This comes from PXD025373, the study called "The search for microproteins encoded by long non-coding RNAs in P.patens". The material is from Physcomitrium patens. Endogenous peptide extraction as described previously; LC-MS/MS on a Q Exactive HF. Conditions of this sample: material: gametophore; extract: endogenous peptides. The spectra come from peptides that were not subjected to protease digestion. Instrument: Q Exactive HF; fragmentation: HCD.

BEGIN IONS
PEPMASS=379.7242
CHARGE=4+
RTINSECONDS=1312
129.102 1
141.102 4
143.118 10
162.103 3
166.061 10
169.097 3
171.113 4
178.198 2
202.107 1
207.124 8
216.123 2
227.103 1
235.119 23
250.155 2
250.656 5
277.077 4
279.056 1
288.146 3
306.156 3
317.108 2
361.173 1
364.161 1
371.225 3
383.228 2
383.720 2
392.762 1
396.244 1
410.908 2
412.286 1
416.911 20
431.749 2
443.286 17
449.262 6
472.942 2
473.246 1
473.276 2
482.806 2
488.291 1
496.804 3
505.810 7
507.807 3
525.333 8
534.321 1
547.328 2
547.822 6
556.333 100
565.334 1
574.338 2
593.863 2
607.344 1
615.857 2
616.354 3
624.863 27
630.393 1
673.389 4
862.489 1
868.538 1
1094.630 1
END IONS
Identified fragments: 630.393: y5 | 443.286: y7 2+ | 507.807: y8 2+ | 556.333: y9 2+ | 371.225: y9 3+ | 624.863: y10 2+ | 416.911: y10 3+ | 673.389: y11 2+ | 449.262: y11 3+ | 472.942: y12 3+ | 171.113: b2 | 868.538: y7-NH3 | 1094.630: y9-NH3 | 547.328: y9-H2O 2+ | 547.822: y9-NH3 2+ | 615.857: y10-H2O 2+ | 616.354: y10-NH3 2+ | 250.155: b3-H2O | 143.118: a2 | 141.102: int AP-CO | 169.097: int AP | 207.124: int PH-CO | 227.103: int PE | 235.119: int PH | 306.156: int APH | 364.161: int HPE | 473.276: y12 3+ 13C
Matches:
* VAPHPEVRQRLLT [very high]
Modified residues: none
Formula: C67H114N22O18
Calculated mass: 1514.8681 Da
Error: -0.3 ppm
Species: Physcomitrium patens
Precursor neutral mass: 1514.868 Da